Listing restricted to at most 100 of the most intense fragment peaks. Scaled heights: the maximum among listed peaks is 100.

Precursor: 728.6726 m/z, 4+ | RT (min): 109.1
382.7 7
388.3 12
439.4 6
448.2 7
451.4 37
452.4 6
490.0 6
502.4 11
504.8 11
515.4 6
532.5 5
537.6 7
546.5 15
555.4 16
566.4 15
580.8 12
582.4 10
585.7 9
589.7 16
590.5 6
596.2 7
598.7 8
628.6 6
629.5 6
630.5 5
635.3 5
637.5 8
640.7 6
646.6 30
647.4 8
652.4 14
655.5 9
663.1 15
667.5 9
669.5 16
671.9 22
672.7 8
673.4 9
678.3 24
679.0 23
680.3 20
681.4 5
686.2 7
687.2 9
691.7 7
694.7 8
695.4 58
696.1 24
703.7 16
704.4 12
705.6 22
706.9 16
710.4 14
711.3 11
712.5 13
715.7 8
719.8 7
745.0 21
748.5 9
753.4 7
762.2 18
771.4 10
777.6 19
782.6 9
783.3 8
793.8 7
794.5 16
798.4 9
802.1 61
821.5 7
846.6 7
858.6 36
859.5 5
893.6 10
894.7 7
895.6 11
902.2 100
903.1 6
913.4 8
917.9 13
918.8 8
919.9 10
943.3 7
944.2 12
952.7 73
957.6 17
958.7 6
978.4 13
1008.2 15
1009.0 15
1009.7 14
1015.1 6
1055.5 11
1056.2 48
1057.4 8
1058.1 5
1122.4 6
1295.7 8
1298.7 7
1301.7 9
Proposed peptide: IDFSK[TMTpro]LTSLNVK[TMTpro]YNNDK[TMTpro], near certain, 99%
PTMs: a TMTpro tag on K5, a TMTpro tag on K12 and a TMTpro tag on K17 | Chemical formula: C113[13C]21H218N26[15N]6O38 | Monoisotopic mass: 2910.6636 Da | Order not fixed by the main ion series: I1-K5
Labelled peaks: 451.4 y1, 452.4 y1 iso1, 504.8 b6++, 555.4 b7++, 566.4 y2, 655.5 b9++, 673.4 y12+++, 680.3 y3, 681.4 y3 iso1, 695.4 y6++, 712.5 b10++, 745.0 y7++ or b14+++, 762.2 b11++, 794.5 y4, 802.1 y8++, 858.6 y9++, 895.6 b5, 902.2 y10++, 952.7 y11++, 957.6 y5, 958.7 y5 iso1, 978.4 b12++

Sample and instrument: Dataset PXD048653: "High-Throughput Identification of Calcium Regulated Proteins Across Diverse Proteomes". The analysed material came from Homo sapiens. Sample details: strain: HEK293T; material: cell lysate, soluble fraction after heating; treatment: thermal gradient 42-62 °C (PISA); fraction: 3. Proteolysis was carried out with trypsin. Instrument: Orbitrap Eclipse, CID. Fragment masses are of low resolution, good to about 0.5 m/z.